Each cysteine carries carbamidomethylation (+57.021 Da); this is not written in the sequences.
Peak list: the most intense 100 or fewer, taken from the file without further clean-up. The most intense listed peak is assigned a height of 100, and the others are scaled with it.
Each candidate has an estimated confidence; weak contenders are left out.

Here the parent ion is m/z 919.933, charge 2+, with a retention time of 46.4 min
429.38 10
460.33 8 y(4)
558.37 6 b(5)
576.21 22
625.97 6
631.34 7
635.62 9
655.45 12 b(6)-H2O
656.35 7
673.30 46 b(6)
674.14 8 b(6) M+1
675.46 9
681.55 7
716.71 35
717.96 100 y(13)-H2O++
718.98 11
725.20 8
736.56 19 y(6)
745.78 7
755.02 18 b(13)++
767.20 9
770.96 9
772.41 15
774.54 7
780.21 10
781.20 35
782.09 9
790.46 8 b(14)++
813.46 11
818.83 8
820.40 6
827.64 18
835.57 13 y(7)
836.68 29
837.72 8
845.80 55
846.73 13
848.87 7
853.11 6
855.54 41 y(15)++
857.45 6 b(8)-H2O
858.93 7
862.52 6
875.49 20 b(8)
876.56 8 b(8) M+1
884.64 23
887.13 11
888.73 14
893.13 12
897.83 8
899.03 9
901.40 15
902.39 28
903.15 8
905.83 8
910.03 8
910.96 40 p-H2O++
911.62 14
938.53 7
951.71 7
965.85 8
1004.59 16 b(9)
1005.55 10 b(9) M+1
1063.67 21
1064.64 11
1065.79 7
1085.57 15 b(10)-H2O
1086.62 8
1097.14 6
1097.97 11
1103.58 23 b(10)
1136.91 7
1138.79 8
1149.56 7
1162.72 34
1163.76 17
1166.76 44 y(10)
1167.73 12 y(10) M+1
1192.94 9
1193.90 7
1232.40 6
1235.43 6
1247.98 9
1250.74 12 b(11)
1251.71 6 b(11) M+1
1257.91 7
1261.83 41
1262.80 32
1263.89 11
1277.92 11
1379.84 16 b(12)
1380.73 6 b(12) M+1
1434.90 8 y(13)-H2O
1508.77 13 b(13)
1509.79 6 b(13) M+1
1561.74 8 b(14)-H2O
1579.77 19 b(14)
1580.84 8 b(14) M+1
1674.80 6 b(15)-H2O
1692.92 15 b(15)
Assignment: ERTGNDAMEVFEQ(deam)ALK, confident
Modifications: deamidation on Q13
Intensity explained: 41%
Bond coverage: 11 of 15
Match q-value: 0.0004
Protein: Small ribosomal subunit protein uS7 (rpsG, P21469)
Protein positions: 52-67
Protein's organism: Bacillus subtilis
Measured neutral mass: 1837.851 Da
Order not fixed by the main ion series: R2-N5, A7-M8

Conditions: Material from Bacillus subtilis subsp. subtilis str. 168 was analysed. Sample conditions: strain: 168 trp+; material: cells (intracellular proteins); extract: Lys-C digest; method: LTQ Orbitrap Elite, CID. Fragmentation | CID. Fragment masses are of low resolution, good to about 0.5 m/z.